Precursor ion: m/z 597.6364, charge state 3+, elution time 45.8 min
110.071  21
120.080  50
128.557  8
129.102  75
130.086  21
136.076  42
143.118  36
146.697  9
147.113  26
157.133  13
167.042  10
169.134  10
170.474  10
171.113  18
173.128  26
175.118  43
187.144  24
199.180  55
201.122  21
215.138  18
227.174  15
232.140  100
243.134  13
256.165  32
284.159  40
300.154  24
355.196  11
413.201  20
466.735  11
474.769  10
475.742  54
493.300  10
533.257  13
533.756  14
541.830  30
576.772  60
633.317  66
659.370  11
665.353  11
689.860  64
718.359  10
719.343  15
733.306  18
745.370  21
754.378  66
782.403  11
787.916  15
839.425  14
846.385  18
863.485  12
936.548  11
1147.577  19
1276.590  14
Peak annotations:
175.118  y1
232.140  y2
475.742  y8 2+
533.257  y9 2+
576.772  y10 2+
633.317  y11 2+
689.860  y12 2+
754.378  y13 2+
839.425  y15 2+
284.159  b3
413.201  b4
466.735  y8-H2O 2+
745.370  y13-H2O 2+
256.165  a3
143.118  internal GL-CO
171.113  internal GL
173.128  internal LS-CO
199.180  internal LL-CO
201.122  internal LS
215.138  internal LE-CO
227.174  internal LL
243.134  internal LE
300.154  internal GLE
136.076  Imm-Y
533.756  y9 2+ isotope
Candidate sequences:
#1 (ac)-AGLELLSDQGYRVDGR, probability 99%
Modified residues: acetylation on the N-terminus; Monoisotopic mass: 1789.8959 Da; Intensity explained: 64%; Bonds covered: 9 of 15; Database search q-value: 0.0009; Protein: Exosome complex component RRP41 (EXOSC4, Q9NPD3); Precursor neutral mass: 1789.887 Da; Order not fixed by the main ion series: G2-L3, Q9-D14

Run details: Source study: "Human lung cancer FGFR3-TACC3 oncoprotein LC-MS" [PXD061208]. The sample derives from Homo sapiens. RIPA lysis, anti-FLAG M2 bead immunoprecipitation, FASP trypsin digestion; nanoLC (C18, 60 min gradient) on Orbitrap Exploris 480 with FAIMS (-40/-60 V), DDA HCD, label-free. Experimental condition: strain: A549; material: cell lysate immunoprecipitate; genotype: FGFR3 overexpression; extract: anti-FLAG immunoprecipitation. Peptides were produced with trypsin as the protease. Measured on Orbitrap Exploris 480 (HCD).